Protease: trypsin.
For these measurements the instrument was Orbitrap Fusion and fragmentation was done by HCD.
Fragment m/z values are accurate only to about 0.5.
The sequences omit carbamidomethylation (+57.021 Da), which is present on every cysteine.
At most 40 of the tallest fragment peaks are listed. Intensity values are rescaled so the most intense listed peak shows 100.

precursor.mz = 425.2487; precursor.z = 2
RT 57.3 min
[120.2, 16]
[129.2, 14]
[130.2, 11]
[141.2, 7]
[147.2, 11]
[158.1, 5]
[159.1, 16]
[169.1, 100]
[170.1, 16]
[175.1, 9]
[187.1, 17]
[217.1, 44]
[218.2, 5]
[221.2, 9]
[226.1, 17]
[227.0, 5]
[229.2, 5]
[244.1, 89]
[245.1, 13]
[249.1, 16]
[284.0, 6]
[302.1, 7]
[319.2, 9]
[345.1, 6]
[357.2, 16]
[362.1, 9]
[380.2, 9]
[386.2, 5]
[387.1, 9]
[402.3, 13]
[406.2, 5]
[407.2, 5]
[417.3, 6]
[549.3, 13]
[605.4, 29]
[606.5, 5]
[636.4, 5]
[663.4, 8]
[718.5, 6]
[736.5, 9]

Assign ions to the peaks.
147.2 = y1; 244.1 = y2; 357.2 = y3; 605.4 = y5; 736.5 = y6; 129.2 = y1-H2O; 226.1 = y2-H2O; 718.5 = y6-H2O; 217.1 = a2; 120.2 = imm. F

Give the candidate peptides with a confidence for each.
LMTFLPK
Assignment confidence: 0.99

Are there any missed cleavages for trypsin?
No site was missed.